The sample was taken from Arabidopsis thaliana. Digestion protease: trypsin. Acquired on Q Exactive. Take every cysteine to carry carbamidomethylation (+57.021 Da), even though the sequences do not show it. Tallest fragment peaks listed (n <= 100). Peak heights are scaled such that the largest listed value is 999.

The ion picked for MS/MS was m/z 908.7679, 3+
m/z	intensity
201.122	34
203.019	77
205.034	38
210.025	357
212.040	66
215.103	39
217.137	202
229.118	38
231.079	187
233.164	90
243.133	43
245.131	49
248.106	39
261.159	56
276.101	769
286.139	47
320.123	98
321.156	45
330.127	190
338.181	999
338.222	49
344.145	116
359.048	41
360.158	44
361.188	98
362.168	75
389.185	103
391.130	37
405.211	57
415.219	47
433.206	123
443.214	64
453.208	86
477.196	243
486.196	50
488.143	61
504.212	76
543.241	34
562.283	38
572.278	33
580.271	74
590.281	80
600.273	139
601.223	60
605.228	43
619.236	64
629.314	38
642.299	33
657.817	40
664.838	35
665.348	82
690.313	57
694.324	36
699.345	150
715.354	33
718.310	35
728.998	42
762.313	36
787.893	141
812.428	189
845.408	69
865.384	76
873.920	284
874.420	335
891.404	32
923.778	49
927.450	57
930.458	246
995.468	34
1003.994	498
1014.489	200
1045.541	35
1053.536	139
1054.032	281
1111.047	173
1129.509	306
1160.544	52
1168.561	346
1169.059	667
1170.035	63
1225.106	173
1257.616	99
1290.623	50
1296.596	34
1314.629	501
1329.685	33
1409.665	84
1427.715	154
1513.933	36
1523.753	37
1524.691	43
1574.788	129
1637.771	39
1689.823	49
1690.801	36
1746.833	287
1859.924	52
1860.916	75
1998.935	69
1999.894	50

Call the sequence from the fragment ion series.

The precursor appears at m/z 908.7679 with charge 3+; its neutral mass is 2723.282 Da.

y series from the C-terminal end, starting value H2O + H+ (19.018):
y2 338.181: +319.163 = a gap consistent with R + Y
y3 453.208: +115.027 = D
y4 600.273: +147.065 = F
y5 699.345: +99.072 = V
y6 812.428: +113.083 = L/I
y7 927.450: +115.022 = D
y8 1014.489: +87.039 = S
y9 1129.509: +115.020 = D
y10 1257.616: +128.107 = K
y11 1314.629: +57.013 = G
y12 1427.715: +113.086 = L/I
y13 1574.788: +147.073 = F
y14 1689.823: +115.035 = D
y15 1746.833: +57.010 = G
y16 1859.924: +113.091 = L/I
From the end of the y ladder to the whole peptide (MH+): 864.37 = a stretch that the mass alone does not identify

Starting from a proton (1.007), the b series reads from the N-terminus:
b? 276.101: +275.094 = a gap consistent with M(+15.99) + Q
b? 389.185: +113.084 = L/I
b? 504.212: +115.027 = D
b? 619.236: +115.024 = D
b? 718.310: +99.074 = V
b? 865.384: +147.074 = F

Sequence with mass gaps: [275.094]LDDVFLGDFLGKDSDLVFD[319.163]. L is written for L/I.

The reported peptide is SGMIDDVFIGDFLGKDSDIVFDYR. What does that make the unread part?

275.094 Da is SGM, whose residues add up to 275.094.
319.163 Da is YR, whose residues add up to 319.164.
Calculated mass 2723.279 Da; observed 2723.282 Da.

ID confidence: confident
Fragment matches: 201.122: int. ID-CO; 215.103: int. DV; 217.137: int. MI-CO; 229.118: int. ID; 233.164: int. FI-CO; 245.131: int. MI; 248.106: a3; 261.159: int. FI; 276.101: b3; 286.139: int. IGD; 320.123: int. GDF; 321.156: y2-NH3; 330.127: int. DDV; 338.181: y2; 344.145: int. IDD; 360.158: int. MID; 361.188: a4; 362.168: int. DVF; 389.185: b4; 415.219: int. SDIV; 433.206: int. FIGD; 443.214: int. IDDV; 453.208: y3; 477.196: int. DDVF; 486.196: b5-H2O; 504.212: b5; 600.273: y4; 601.223: b6-H2O; 619.236: b6; 629.314: y10 2+; 657.817: y11 2+; 690.313: a7; 699.345: y5; 718.310: b7; 787.893: y13 2+; 812.428: y6; 845.408: y14 2+; 865.384: b8; 873.920: y15 2+; 874.420: y15 2+ iso1; 927.450: y7; 930.458: y16 2+; 995.468: y17-NH3 2+; 1003.994: y17 2+; 1014.489: y8; 1053.536: y18 2+; 1054.032: y18 2+ iso1; 1111.047: y19 2+; 1129.509: y9; 1168.561: y20 2+; 1169.059: y20 2+ iso1; 1225.106: y21 2+; 1257.616: y10; 1290.623: y22 2+; 1314.629: y11; 1427.715: y12; 1574.788: y13; 1689.823: y14; 1746.833: y15; 1859.924: y16; 1860.916: y16 iso1